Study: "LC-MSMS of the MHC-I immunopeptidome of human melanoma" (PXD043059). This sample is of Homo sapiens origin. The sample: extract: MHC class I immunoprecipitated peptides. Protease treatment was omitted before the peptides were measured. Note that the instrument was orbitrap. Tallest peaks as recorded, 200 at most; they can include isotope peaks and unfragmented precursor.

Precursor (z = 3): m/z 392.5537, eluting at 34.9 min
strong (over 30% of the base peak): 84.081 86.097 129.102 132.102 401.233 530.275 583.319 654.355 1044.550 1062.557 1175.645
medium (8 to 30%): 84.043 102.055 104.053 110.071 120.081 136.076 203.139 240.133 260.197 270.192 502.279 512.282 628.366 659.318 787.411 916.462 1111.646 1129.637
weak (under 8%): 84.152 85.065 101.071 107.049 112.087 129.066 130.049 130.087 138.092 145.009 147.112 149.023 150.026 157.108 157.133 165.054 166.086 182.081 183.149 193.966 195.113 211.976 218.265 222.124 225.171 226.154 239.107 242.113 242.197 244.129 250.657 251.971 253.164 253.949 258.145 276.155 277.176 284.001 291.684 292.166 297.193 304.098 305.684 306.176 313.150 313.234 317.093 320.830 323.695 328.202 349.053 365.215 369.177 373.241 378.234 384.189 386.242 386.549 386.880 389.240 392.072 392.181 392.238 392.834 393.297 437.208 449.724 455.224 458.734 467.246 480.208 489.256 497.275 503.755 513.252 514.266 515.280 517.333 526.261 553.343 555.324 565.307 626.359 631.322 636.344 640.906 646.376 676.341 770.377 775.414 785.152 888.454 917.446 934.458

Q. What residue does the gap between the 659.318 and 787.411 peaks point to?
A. Gap: 128.093 | Match: lysine (K) | Residue mass: 128.095

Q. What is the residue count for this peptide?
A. 9 residues in total.

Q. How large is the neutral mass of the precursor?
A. Taking the proton mass 1.00728 off the m/z and then multiplying by 3 gives 1174.639 Da.

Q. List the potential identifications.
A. RLMEEKEKL
Certainty: 99%

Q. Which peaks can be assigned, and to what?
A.
84.081	imm(K-NH3)
86.097	imm(L/I)
102.055	imm(E)
104.053	imm(M)
112.087	imm(R-NH3)
132.102	y1
240.133	internal EK-H2O
242.197	a2
250.657	y4-NH3++
253.164	b2-NH3
258.145	internal EK
260.197	y2
270.192	b2
323.695	y5++
373.241	a3
386.242	internal KEK
386.549	precursor-H2O+++
386.880	precursor-NH3+++
389.240	y3
401.233	b3
449.724	b7-H2O++
458.734	b7++
502.279	a4
513.252	b4-NH3
514.266	b8-NH3++
515.280	internal EKEK
517.333	y4
530.275	b4
628.366	y5-H2O
631.322	a5
646.376	y5
659.318	b5
775.414	y6
787.411	b6
888.454	y7-H2O
916.462	b7
1044.550	b8
1175.645	precursor

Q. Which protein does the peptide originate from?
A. Dehydrodolichyl diphosphate synthase complex subunit DHDDS (DHDDS, Q86SQ9), residues 103 to 111.

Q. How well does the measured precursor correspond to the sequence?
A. Theory gives m/z 392.5533; the error is then +1.1 ppm.